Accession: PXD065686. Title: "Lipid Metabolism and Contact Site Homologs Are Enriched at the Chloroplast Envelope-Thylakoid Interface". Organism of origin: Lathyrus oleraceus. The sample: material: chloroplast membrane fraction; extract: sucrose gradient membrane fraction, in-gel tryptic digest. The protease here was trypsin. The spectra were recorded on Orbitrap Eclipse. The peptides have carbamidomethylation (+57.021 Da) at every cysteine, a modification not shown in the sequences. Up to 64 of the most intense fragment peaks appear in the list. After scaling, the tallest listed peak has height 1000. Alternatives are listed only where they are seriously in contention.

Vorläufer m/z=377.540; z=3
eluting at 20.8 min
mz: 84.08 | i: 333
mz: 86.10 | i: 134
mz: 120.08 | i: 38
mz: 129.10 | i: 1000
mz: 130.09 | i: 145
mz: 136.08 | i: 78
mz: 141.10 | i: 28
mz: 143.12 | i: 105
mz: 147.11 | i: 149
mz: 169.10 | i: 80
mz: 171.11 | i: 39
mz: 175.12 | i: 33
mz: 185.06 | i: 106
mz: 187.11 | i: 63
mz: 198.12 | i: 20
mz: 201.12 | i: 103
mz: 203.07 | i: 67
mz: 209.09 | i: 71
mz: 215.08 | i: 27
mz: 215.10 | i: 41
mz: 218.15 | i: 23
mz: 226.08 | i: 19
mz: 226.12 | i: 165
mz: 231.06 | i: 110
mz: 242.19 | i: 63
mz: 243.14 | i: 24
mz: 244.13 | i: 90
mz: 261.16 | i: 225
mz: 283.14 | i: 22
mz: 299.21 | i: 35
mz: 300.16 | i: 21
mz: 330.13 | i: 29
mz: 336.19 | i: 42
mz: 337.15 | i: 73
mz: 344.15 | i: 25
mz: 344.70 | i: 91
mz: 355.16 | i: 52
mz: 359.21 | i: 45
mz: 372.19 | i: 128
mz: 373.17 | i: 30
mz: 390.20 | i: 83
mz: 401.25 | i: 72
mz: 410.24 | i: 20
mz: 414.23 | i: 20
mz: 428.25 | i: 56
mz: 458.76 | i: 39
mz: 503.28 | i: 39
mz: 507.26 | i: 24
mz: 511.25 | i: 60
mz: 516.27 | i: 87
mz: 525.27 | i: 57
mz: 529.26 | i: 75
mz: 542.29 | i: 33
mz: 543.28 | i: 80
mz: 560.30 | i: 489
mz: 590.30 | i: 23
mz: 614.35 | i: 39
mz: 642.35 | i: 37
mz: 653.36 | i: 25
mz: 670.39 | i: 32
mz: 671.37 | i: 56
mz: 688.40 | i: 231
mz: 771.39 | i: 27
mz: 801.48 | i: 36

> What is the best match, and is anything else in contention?
VDDLKGIENK
Est. probability: 99%

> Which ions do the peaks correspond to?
{"129.10": "y1-H2O+", "560.30": "y5+", "84.08": "Imm-K-NH3", "688.40": "y6+", "261.16": "y2+", "147.11": "y1+", "130.09": "y1-NH3+", "86.10": "Imm-L/I", "372.19": "y3-H2O+", "231.06": "internal-DD", "143.12": "internal-GI-CO", "344.70": "y6++", "244.13": "y2-NH3+", "516.27": "y9++", "390.20": "y3+", "543.28": "y5-NH3+", "401.25": "y7++", "203.07": "internal-DD-CO", "242.19": "internal-LK", "187.11": "a2+", "428.25": "internal-KGIE", "671.37": "y6-NH3+", "336.19": "y6-NH3++", "215.10": "b2+", "458.76": "y8++", "171.11": "internal-GI", "503.28": "y4+", "801.48": "y7+", "299.21": "internal-LKG", "542.29": "y5-H2O+", "670.39": "y6-H2O+", "373.17": "y3-NH3+", "330.13": "b3+", "344.15": "internal-DDL", "243.14": "y2-H2O+", "300.16": "internal-GIE", "414.23": "internal-DLKG"}

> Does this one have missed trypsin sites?
The count is 1, after K5.